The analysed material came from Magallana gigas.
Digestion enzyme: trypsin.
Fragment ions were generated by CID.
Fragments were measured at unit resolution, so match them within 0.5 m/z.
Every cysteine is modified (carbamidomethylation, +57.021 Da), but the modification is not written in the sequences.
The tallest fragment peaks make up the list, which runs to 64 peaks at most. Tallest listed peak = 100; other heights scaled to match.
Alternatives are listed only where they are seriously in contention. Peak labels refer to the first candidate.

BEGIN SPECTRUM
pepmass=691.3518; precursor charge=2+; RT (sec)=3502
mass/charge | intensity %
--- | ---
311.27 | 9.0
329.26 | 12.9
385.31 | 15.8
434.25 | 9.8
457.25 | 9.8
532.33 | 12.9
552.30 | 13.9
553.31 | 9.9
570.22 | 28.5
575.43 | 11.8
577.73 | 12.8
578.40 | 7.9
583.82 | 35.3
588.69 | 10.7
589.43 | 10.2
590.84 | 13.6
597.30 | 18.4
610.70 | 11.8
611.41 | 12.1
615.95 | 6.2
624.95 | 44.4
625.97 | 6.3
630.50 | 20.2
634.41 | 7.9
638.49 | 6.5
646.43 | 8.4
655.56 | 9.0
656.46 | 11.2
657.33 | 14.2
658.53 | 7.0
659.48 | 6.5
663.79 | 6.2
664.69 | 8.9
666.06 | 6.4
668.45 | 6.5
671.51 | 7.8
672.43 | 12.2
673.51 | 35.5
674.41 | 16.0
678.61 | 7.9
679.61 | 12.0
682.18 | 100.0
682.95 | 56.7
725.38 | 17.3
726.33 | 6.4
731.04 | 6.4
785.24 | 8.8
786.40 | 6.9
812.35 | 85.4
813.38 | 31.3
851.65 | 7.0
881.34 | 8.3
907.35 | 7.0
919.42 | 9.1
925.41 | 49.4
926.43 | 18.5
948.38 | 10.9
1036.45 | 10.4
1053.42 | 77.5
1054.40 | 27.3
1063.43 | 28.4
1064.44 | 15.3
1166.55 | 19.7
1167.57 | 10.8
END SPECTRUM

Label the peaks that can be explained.
- y4, 434.25
- y5 +Y, 597.30
- y6 +Q, 725.38
- y7 +S, 812.35
- y8 +L, 925.41
- y9 +Q, 1053.42
- y10 +I, 1166.55
- y10²⁺, 583.82
- y11²⁺ +T, 634.41
- b3 +NTI, 329.26
- b4 +Q, 457.25
- b5 +L, 570.22
- b6 +S, 657.33
- b7 +Q, 785.24
- b8 +Y, 948.38
- b9 +D, 1063.43
- y8-H2O, 907.35
- y9-NH3, 1036.45
- b5-H2O, 552.30
- precursor-H2O²⁺, 682.18
- b6 M+1, 658.53
- y6 M+1, 726.33
- y7 M+1, 813.38
- y8 M+1, 926.43
- y9 M+1, 1054.40
- b9 M+1, 1064.44
- y10 M+1, 1167.57

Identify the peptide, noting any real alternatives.
#1 NTIQLSQYDTAK | almost certain, 99%

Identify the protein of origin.
Mab-21-like HhH/H2TH-like domain-containing protein (CGI_10011437, K1QKZ9), residues 37 to 48; number of other genes with the same peptide: 2.